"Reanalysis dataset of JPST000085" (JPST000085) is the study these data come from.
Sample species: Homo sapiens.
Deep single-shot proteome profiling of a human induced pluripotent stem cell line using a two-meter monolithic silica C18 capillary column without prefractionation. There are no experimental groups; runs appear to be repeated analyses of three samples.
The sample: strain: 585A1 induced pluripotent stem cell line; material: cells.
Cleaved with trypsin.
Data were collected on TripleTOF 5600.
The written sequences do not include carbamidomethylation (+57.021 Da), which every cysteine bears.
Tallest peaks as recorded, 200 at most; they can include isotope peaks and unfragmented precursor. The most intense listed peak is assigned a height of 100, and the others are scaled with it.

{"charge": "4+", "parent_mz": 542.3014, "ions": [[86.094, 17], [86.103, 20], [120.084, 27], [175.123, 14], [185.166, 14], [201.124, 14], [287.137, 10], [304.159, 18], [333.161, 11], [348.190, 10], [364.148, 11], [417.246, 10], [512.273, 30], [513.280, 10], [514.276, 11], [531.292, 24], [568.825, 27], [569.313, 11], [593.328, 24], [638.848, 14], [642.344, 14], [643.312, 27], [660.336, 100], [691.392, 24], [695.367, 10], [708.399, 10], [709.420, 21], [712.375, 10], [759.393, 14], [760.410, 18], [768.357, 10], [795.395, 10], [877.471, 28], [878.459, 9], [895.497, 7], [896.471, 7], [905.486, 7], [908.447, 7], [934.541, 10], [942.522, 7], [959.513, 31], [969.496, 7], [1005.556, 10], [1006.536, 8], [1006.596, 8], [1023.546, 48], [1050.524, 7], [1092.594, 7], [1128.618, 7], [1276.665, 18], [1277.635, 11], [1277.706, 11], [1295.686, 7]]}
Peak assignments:
86.094 → immonium L/I
201.124 → SL internal
287.137 → y2-NH3
304.159 → y2
417.246 → y3
512.273 → b8^2+
513.280 → y4-H2O
531.292 → y4
568.825 → b9^2+
638.848 → b11-H2O^2+
643.312 → y5-NH3
660.336 → y5
691.392 → b6-H2O
759.393 → y6
877.471 → b7-H2O
878.459 → b7-NH3
895.497 → b7
905.486 → y15^2+
959.513 → y8
1023.546 → b8
1276.665 → b11-H2O
Sequence: ENIRPVWQLASLVENIER
Assignment confidence: almost certain, 99%
Modifications: none | Theoretical neutral mass: 2165.1593 Da | Precursor error: +7.9 ppm | Taxon: Homo sapiens | Residues whose order the peaks leave open: E1-I3, R4-W7, S11-L12, E17-R18